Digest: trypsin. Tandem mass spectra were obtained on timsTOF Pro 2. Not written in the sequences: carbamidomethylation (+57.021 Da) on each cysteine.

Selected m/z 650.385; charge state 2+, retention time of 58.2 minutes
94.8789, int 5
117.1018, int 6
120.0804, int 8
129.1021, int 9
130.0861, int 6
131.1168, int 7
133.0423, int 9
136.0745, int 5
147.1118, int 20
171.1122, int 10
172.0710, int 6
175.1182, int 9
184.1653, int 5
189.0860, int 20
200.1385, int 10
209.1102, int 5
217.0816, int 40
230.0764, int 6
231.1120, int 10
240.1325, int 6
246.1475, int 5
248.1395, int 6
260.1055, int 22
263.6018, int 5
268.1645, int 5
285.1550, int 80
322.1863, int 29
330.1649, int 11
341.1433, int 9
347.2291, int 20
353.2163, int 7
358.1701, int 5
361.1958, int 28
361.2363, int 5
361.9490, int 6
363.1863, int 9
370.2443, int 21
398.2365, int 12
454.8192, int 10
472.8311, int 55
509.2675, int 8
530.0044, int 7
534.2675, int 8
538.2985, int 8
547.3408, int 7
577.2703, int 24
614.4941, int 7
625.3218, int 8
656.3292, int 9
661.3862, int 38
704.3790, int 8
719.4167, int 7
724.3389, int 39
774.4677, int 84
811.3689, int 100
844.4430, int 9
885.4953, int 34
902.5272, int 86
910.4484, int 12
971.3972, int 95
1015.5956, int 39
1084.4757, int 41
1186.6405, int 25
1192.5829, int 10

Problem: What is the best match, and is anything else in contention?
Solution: IGNLQLNSLSIK
Conf.: confident, 99%
Also possible: none

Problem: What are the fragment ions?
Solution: 147.1118 y1, 347.2291 y3, 547.3408 y5, 661.3862 y6, 774.4677 y7, 902.5272 y8, 171.1122 b2, 285.1550 b3, 398.2365 b4, 129.1021 y1-H2O, 130.0861 y1-NH3, 322.1863 y6-H2O++, 885.4953 y8-NH3, 509.2675 b5-NH3, 370.2443 a4

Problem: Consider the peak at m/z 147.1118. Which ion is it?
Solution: The ion at m/z 147.1118 is y1, corresponding to the last residue (K), charge 1+.

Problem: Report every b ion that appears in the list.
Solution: b2, b3 and b4.

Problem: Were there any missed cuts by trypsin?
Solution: Missed cleavages: none.